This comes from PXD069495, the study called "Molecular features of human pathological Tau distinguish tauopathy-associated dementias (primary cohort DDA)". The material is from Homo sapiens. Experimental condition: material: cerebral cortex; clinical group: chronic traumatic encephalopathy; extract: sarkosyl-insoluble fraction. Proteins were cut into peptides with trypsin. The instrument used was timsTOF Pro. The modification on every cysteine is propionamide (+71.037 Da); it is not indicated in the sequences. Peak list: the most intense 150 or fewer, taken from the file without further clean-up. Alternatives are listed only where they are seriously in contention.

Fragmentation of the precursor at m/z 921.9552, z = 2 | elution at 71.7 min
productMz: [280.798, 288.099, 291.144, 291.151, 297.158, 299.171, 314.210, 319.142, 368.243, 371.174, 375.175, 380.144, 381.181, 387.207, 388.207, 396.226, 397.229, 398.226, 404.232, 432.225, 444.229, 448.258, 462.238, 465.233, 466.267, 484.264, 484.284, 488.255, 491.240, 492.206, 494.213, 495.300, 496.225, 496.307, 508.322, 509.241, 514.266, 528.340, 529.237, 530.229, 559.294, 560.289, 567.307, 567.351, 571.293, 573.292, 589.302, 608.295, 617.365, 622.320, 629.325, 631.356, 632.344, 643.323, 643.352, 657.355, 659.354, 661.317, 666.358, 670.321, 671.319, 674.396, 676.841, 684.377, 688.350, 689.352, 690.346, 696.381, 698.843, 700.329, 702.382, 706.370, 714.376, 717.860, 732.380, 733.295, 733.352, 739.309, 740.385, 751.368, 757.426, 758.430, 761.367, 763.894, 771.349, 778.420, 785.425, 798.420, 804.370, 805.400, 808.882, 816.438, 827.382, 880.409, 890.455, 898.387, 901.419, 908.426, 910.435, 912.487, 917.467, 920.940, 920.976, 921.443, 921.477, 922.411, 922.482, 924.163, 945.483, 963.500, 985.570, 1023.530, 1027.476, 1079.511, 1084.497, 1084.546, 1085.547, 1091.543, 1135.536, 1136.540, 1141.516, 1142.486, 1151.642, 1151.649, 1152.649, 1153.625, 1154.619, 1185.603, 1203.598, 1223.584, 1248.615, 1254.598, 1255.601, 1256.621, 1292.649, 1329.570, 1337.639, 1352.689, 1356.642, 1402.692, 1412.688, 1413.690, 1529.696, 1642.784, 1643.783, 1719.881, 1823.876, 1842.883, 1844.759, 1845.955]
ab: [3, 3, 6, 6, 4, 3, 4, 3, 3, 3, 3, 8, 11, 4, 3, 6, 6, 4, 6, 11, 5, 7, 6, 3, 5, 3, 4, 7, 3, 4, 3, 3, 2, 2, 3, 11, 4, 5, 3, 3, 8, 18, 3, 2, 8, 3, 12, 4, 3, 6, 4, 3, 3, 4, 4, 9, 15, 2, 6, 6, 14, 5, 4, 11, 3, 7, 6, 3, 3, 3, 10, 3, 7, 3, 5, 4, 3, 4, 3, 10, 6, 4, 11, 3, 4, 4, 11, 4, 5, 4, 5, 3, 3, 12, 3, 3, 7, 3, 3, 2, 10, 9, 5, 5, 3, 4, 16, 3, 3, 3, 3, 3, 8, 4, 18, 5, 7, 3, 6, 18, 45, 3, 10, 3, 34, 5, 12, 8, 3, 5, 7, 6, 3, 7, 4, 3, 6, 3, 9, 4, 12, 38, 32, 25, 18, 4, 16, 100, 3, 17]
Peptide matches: {"TVLCTLGGFEELQSM[Oxidation]K": "secure, 99%"}
Modified residues: oxidation on M15; Calculated mass: 1841.8903 Da; Error: +3.0 ppm; Share of listed intensity explained: 26%; Bond coverage: 12 of 15; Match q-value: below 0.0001; Protein: Striatin-interacting protein 1 (STRIP1, Q5VSL9); Protein's organism: Homo sapiens
Annotation: b3 at 314.210; y3 at 381.181; int VLC at 387.207; b4 at 488.255; y4-17 at 492.206; y4 at 509.241; b5-18 at 571.293; b5 at 589.302; y5 at 622.320; b6-18 at 684.377; b6 at 702.382; y6-18 at 733.352; y6 at 751.368; b8-18 at 798.420; b8 at 816.438; y7 at 880.409; b9-18 at 945.483; b9 at 963.500; y8 at 1027.476; y9 at 1084.497; y10 at 1141.516; y11 at 1254.598; y11 13C at 1255.601; y12-18 at 1337.639; y13 at 1529.696; y14 at 1642.784; y14 13C at 1643.783